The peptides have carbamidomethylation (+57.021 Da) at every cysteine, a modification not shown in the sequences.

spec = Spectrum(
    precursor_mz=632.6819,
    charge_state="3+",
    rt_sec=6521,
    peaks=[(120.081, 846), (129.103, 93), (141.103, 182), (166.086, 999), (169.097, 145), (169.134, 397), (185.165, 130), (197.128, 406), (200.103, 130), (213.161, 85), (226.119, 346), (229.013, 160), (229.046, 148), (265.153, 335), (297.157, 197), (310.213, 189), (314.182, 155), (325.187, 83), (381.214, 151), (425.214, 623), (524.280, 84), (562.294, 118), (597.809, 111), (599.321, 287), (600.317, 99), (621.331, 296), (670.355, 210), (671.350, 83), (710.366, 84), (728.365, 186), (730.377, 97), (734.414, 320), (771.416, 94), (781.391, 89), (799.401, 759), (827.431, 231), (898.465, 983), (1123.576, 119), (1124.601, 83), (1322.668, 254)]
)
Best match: APPSVFAEVPQAQPVLVF, 0.99
Modified residues: none | Backbone bonds with an ion: 9 of 17 | From protein: Aspartate aminotransferase, cytoplasmic (GOT1, P17174) | Protein positions: 2-19 | Organism: Homo sapiens | Order not fixed by the main ion series: A1-P2, P3-F6, P10-Q11, A12-Q13, P14-L16
Fragment annotation:
- 120.081: imm. F
- 141.103: a2
- 166.086: y1
- 169.097: b2
- 169.134: int(VP-CO)
- 185.165: int(VL-CO)
- 197.128: int(VP)
- 200.103: int(QA)
- 213.161: int(VL)
- 226.119: int(PQ)
- 265.153: y2
- 297.157: int(PQA)
- 310.213: int(PVL)
- 325.187: int(VPQ)
- 381.214: int(PPSV)
- 425.214: int(PQAQ)
- 599.321: b6
- 621.331: int(PQAQPV)
- 670.355: b7
- 781.391: b8-H2O
- 799.401: b8
- 898.465: b9
- 1123.576: b11
- 1322.668: b13

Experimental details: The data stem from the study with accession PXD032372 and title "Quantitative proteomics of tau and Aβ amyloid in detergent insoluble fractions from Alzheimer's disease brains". Species: Homo sapiens. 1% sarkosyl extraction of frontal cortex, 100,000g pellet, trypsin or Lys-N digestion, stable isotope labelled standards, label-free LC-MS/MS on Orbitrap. Sample details: material: frontal cortex; clinical group: Alzheimer's disease. Enzymatic digestion was performed using Lys-N. Tandem mass spectra were obtained on Orbitrap Eclipse by means of HCD fragmentation.